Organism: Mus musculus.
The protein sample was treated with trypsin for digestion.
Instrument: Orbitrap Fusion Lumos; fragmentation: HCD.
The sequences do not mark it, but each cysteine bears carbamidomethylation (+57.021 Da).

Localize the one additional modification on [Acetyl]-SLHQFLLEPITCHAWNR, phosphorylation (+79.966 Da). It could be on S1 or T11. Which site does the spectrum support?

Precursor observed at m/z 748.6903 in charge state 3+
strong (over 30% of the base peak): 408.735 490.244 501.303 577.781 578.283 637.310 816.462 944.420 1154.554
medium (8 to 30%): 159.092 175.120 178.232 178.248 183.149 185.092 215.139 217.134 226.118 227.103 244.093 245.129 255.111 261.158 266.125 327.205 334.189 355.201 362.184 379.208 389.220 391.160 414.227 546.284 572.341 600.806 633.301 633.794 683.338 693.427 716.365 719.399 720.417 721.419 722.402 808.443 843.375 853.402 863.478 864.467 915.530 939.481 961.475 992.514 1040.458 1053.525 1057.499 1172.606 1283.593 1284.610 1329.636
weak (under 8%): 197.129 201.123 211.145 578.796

Placement on S1 fits y9²⁺ at 577.781, y7 at 944.420 and y9 at 1154.554; placement on T11 does not. The residue carrying it is S1: [Acetyl]-S[Phospho]LHQFLLEPITCHAWNR.

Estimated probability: 99%
What each peak is: 159.092: Imm-W | 175.120: y1 | 362.184: b3-H3PO4 | 379.208: internal LHQ | 389.220: internal QFL | 490.244: b4-H3PO4 | 546.284: y4 | 577.781: y9²⁺ | 578.283: y9²⁺ 13C | 633.301: y10-H2O²⁺ | 633.794: y10-NH3²⁺ | 637.310: b5-H3PO4 | 683.338: y5 | 843.375: y6 | 863.478: b7-H3PO4 | 944.420: y7 | 961.475: y15²⁺ | 992.514: b8-H3PO4 | 1057.499: y8 | 1154.554: y9 | 1283.593: y10